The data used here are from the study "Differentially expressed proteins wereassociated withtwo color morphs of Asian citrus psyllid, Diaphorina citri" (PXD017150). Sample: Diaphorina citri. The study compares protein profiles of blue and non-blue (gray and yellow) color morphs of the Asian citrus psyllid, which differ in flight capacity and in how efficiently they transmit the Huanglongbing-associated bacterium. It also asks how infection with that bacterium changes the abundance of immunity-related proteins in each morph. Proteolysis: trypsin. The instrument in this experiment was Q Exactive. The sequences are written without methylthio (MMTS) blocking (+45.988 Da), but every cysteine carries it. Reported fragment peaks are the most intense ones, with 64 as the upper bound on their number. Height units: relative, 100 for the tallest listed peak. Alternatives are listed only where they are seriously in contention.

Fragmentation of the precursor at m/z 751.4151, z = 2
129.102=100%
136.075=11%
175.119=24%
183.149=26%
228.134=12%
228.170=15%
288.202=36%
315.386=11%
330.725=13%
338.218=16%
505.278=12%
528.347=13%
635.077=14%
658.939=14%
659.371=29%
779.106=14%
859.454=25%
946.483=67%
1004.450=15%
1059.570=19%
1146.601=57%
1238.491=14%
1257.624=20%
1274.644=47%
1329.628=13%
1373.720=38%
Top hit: KVQSLSAELEELR
Certainty: 99%
PTMs: none; Elemental formula: C64H112N18O23; Explained intensity: 60%; Cleavages seen: 9 of 12; Precursor neutral mass: 1500.816 Da
Annotation: 946.483 = y8, 1146.601 = y10, 1274.644 = y11, 1373.720 = y12, 288.202 = y2, 659.371 = y5, 859.454 = y7, 175.119 = y1, 1257.624 = y11-NH3, 1059.570 = y9, 338.218 = b3-H2O, 228.170 = b2, 228.134 = int(VQ)